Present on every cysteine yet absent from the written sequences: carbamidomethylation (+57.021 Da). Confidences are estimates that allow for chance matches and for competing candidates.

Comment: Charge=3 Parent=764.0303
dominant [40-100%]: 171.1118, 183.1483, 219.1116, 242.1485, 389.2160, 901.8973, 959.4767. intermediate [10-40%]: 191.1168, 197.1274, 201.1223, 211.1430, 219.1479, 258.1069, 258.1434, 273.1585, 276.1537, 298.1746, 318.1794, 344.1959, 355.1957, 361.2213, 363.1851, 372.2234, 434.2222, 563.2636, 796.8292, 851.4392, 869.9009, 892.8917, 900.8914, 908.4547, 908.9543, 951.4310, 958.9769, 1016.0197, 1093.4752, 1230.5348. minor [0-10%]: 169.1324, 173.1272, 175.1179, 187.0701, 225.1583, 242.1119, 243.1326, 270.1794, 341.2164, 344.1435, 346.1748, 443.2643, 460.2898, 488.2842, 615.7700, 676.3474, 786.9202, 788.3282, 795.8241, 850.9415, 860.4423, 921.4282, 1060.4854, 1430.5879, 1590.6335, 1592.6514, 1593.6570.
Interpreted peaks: 169.1324 internal VP-28; 171.1118 b2; 173.1272 internal IS-28; 183.1483 internal PI-28; 191.1168 internal AF-28; 197.1274 internal VP; 201.1223 internal IS; 211.1430 internal PI; 219.1116 internal AF; 242.1485 b3; 243.1326 internal LE; 258.1434 y2-18; 276.1537 y2; 298.1746 internal PIS; 318.1794 internal VAF; 344.1959 internal FVP; 355.1957 internal PISG; 361.2213 a4; 363.1851 y3; 389.2160 b4; 434.2222 y4; 460.2898 a5; 488.2842 b5; 563.2636 y5; 615.7700 y11(2+); 676.3474 y6; 796.8292 y14(2+); 892.8917 y16-18(2+); 901.8973 y16(2+); 921.4282 y8; 951.4310 y17(2+); 1060.4854 y19(2+); 1093.4752 y10; 1230.5348 y11; 1430.5879 y12-18; 1592.6514 y14; 1593.6570 y14 isotope
Candidate sequences:
#1 AVAFVPISGW[+31.9898]HGDNMLEASEK (85%)
#2 none of these (15%)
Matched intensity: 73% | Bonds covered: 13 of 20 | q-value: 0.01 | Protein match: Elongation factor 1-alpha (LOC115578801, A0A671YTV1) | Position in protein: 187-207 | Precursor neutral mass: 2289.069 Da

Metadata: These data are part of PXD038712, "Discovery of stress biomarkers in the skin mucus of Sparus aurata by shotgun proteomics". The sample originates from Sparus aurata. Sample conditions: material: skin mucus; treatment: repeated net-handling. Proteins were subjected to digestion with trypsin. The mass spectrometer used for acquisition was Q Exactive.